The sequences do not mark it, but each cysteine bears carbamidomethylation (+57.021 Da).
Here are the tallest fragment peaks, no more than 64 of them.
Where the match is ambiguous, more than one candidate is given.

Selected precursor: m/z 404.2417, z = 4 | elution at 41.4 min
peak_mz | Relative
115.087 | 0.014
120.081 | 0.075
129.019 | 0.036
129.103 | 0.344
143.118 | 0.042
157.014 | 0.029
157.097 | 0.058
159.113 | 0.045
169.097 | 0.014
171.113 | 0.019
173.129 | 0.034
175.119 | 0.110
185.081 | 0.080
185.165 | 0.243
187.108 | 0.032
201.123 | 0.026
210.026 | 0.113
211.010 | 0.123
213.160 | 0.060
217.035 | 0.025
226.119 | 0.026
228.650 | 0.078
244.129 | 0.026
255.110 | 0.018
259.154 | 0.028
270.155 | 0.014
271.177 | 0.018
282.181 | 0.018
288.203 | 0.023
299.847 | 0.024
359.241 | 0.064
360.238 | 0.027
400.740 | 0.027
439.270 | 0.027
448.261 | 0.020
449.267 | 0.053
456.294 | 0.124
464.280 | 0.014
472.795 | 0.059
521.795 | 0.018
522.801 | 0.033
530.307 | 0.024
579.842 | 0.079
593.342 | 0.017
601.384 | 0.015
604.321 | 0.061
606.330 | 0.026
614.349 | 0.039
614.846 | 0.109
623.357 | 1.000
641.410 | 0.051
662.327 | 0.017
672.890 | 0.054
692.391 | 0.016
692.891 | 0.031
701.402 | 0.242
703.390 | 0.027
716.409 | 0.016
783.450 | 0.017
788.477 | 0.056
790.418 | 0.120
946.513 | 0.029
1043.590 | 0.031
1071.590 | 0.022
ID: LVGVSVDRFGKPALR, probability 0.99
Formula: C73H124N22O19; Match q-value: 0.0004; Precursor neutral mass: 1612.938 Da
Assigned peaks: 175.12 is y1, 288.20 is y2, 359.24 is y3, 456.29 is y4, 228.65 is y4(2+), 641.41 is y6, 788.48 is y7, 472.80 is y8(2+), 530.31 is y9(2+), 623.36 is y11(2+), 672.89 is y12(2+), 701.40 is y13(2+), 213.16 is b2, 271.18 is y2-17, 439.27 is y4-17, 464.28 is y8-17(2+), 521.80 is y9-17(2+), 614.35 is y11-18(2+), 614.85 is y11-17(2+), 692.39 is y13-18(2+), 692.89 is y13-17(2+), 185.17 is a2, 129.10 is int VG-28, 157.10 is int VG, 159.11 is int VS-28, 169.10 is int PA, 187.11 is int VS, 226.12 is int GVS-18, 244.13 is int GVS, 282.18 is int PAL, 120.08 is immonium F

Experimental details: The proteins had been digested by trypsin. Mass spectrometer Q Exactive HF, fragmentation HCD.